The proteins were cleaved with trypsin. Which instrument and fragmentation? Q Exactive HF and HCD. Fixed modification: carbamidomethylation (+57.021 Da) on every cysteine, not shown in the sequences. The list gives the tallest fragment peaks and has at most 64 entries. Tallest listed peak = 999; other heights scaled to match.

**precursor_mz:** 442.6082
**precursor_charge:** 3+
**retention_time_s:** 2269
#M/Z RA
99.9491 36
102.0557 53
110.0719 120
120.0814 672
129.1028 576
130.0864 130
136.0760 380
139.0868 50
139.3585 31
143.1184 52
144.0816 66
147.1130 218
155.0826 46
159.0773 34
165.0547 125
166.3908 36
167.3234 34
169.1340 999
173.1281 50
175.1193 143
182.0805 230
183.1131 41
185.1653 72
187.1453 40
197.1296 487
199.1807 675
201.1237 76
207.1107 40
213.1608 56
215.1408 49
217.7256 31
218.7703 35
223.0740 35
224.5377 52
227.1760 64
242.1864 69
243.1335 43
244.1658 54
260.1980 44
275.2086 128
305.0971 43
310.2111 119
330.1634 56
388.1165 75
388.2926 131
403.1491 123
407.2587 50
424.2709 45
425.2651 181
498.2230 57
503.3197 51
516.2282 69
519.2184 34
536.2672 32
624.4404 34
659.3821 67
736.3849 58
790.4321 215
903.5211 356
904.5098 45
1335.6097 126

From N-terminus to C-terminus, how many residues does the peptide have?
The peptide is 12 residues long.

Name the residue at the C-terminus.
Lysine (K)

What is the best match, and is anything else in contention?
LLPVLSAEDLKK
Assignment confidence: 0.99

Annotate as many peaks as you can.
- 199.1807: a2
- 129.1028: y1-H2O
- 903.5211: y8
- 147.1130: y1
- 790.4321: y7
- 388.2926: y3
- 130.0864: y1-NH3
- 275.2086: y2
- 403.1491: int SAED
- 310.2111: int LPV
- 227.1760: b2
- 102.0557: imm. E
- 503.3197: y4

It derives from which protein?
FAD dependent oxidoreductase domain-containing protein (SMACR_05463, A0A8S8ZLA0), residues 154 to 165.